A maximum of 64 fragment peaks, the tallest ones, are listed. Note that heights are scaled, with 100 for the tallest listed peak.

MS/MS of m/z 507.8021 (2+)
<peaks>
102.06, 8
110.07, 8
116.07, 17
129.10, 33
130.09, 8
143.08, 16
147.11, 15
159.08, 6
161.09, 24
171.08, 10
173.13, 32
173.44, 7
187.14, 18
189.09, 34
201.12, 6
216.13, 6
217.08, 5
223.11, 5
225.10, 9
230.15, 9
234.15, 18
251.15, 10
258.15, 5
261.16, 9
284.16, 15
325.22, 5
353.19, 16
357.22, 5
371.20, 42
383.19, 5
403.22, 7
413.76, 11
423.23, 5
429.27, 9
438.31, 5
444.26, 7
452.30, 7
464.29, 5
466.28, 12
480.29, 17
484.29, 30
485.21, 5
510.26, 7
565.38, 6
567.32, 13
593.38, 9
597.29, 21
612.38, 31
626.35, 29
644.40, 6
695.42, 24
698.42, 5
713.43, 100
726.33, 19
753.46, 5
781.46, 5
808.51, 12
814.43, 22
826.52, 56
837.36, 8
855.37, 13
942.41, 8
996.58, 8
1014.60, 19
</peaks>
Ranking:
- STITKIHSK	99%
PTMs: none
Chemical formula: C44H79N13O14
Precursor mass error: +2.7 ppm
Intensity explained: 63%
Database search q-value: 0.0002
Protein's organism: Homo sapiens
Neutral mass: 1013.590 Da
Order not fixed by the main ion series: none
Explained peaks:
<peaks>
102.06, 8 unassigned
110.07, 8 Imm-H
116.07, 17 unassigned
129.10, 33 y1-H2O
130.09, 8 y1-NH3
143.08, 16 unassigned
147.11, 15 y1
159.08, 6 unassigned
161.09, 24 a2
171.08, 10 b2-H2O
173.13, 32 unassigned
173.44, 7 unassigned
187.14, 18 unassigned
189.09, 34 b2
201.12, 6 unassigned
216.13, 6 y2-H2O
217.08, 5 unassigned
223.11, 5 unassigned
225.10, 9 internal HS
230.15, 9 internal TK
234.15, 18 y2
251.15, 10 internal IH
258.15, 5 unassigned
261.16, 9 unassigned
284.16, 15 b3-H2O
325.22, 5 unassigned
353.19, 16 y3-H2O
357.22, 5 y6++
371.20, 42 y3
383.19, 5 unassigned
403.22, 7 b4
413.76, 11 y7++
423.23, 5 unassigned
429.27, 9 unassigned
438.31, 5 unassigned
444.26, 7 unassigned
452.30, 7 unassigned
464.29, 5 y8++
466.28, 12 y4-H2O
480.29, 17 internal TKIH
484.29, 30 y4
485.21, 5 unassigned
510.26, 7 unassigned
565.38, 6 unassigned
567.32, 13 unassigned
593.38, 9 unassigned
597.29, 21 unassigned
612.38, 31 y5
626.35, 29 unassigned
644.40, 6 b6
695.42, 24 y6-H2O
698.42, 5 unassigned
713.43, 100 y6
726.33, 19 unassigned
753.46, 5 a7
781.46, 5 b7
808.51, 12 y7-H2O
814.43, 22 unassigned
826.52, 56 y7
837.36, 8 unassigned
855.37, 13 unassigned
942.41, 8 unassigned
996.58, 8 unassigned
1014.60, 19 precursor
</peaks>

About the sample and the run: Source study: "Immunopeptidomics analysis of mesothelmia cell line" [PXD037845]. The sample was obtained from Homo sapiens. Proteolytic digestion was not part of the sample preparation. Acquisition was done on Orbitrap Fusion.